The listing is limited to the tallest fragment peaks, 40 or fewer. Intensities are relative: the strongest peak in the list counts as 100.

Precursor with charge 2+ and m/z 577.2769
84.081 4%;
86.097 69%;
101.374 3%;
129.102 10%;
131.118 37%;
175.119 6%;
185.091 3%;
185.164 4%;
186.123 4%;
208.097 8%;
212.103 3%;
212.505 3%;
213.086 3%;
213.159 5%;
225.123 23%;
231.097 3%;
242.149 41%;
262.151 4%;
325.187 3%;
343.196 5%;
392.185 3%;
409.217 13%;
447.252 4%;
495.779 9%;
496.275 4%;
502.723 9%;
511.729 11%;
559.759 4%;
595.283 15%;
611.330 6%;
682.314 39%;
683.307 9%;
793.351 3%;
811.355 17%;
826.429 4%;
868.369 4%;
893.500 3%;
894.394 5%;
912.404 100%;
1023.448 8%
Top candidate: LQTESGEFSR, high
Formula: C48H76N14O19
Bond coverage: 7 of 9
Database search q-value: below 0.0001
Organism: Mus musculus
Neutral mass: 1152.539 Da
Residues whose order the peaks leave open: L1-Q2, G6-E7
Ion assignments: 86.097 [imm(L/I)], 175.119 [y(1)+], 213.086 [TE-H2O internal], 225.123 [b(2)-NH3+], 231.097 [TE internal], 242.149 [b(2)+], 262.151 [y(2)+], 325.187 [b(3)-H2O+], 343.196 [b(3)+], 409.217 [y(3)+], 511.729 [y(9)-H2O++], 595.283 [y(5)+], 682.314 [y(6)+], 793.351 [y(7)-H2O+], 811.355 [y(7)+], 894.394 [y(8)-H2O+], 912.404 [y(8)+]

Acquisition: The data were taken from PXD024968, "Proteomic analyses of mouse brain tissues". The biological source of the sample is Mus musculus. For digestion, trypsin was used. Acquisition details: instrument Q Exactive HF, fragmentation HCD.